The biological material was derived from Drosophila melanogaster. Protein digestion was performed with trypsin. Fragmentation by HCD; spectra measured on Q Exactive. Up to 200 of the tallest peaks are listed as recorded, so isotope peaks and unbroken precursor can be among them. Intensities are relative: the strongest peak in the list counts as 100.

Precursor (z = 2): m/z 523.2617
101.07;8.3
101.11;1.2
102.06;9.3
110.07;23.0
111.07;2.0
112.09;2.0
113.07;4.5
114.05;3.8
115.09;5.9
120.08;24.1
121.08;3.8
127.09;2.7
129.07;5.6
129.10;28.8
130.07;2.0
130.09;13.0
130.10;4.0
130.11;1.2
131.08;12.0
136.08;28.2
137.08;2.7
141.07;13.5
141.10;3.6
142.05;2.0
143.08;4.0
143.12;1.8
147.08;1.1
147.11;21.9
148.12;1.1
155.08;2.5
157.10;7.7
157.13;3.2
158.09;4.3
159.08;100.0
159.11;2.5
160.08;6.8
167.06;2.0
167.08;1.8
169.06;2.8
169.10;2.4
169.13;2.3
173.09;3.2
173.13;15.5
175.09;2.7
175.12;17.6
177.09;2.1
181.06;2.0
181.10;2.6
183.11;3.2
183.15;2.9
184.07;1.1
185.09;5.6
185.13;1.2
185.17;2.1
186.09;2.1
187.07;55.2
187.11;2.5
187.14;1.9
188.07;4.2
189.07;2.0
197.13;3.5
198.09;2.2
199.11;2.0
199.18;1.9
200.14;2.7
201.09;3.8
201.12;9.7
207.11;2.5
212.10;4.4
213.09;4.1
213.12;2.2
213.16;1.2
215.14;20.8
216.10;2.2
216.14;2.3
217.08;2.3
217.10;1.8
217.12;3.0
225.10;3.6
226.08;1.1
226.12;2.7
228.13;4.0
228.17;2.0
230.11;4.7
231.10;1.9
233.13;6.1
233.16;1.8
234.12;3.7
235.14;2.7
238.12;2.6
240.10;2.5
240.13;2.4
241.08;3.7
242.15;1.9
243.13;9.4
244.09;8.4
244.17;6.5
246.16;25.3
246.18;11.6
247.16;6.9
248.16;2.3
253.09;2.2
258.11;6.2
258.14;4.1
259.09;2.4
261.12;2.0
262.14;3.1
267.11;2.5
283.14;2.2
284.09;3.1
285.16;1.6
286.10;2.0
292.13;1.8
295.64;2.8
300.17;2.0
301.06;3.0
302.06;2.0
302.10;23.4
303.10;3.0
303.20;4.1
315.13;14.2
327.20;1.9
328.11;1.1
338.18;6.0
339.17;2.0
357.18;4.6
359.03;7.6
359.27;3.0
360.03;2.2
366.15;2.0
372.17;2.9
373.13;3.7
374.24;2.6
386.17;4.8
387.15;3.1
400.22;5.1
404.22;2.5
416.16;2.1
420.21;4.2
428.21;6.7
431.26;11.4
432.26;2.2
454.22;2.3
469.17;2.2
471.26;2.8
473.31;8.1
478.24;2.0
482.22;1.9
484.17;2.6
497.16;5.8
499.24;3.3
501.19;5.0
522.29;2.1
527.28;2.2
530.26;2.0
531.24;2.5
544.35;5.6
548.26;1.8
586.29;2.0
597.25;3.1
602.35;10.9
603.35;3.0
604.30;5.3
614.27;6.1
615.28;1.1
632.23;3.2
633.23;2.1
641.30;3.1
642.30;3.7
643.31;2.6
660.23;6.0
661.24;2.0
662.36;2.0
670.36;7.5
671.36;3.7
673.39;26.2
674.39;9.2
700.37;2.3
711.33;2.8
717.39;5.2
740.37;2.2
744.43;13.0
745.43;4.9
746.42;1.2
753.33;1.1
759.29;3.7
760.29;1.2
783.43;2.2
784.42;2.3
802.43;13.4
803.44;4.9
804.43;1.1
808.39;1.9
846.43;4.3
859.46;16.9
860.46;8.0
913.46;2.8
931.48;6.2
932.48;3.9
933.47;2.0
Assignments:
147.11,y1 +K
246.18,y2 +V
359.27,y3 +I
473.31,y4 +N
602.35,y5 +E
673.39,y6 +A
744.43,y7 +A
859.46,y8 +D
187.07,b2 +DA
302.10,b3 +D
373.13,b4 +A
129.10,y1-H2O
130.09,y1-NH3
228.17,y2-H2O
913.46,y9-NH3
169.06,b2-H2O
284.09,b3-H2O
159.08,a2
258.11,int(ADA)
315.13,int(AEN)
327.20,int(NIV)
339.17,int(ENI-H2O)
357.18,int(ENI)
386.17,int(AAEN)
387.15,int(DAAE)
428.21,int(AENI)
101.11,immonium K
102.06,immonium E
148.12,y1 isotope
160.08,a2 isotope
188.07,b2 isotope
303.10,b3 isotope
603.35,y5 isotope
674.39,y6 isotope
745.43,y7 isotope
860.46,y8 isotope
Candidate: DADAAENIVK (confidence 99%)
PTMs: none | Chemical formula: C43H72N12O18 | Monoisotopic mass: 1044.5088 Da | Mass error: +0.1 ppm | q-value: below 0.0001 | From protein: Double-strand break repair protein (mre11, Q9XYZ4) | Protein positions: 479-488 | Order taken from the database: D1-A2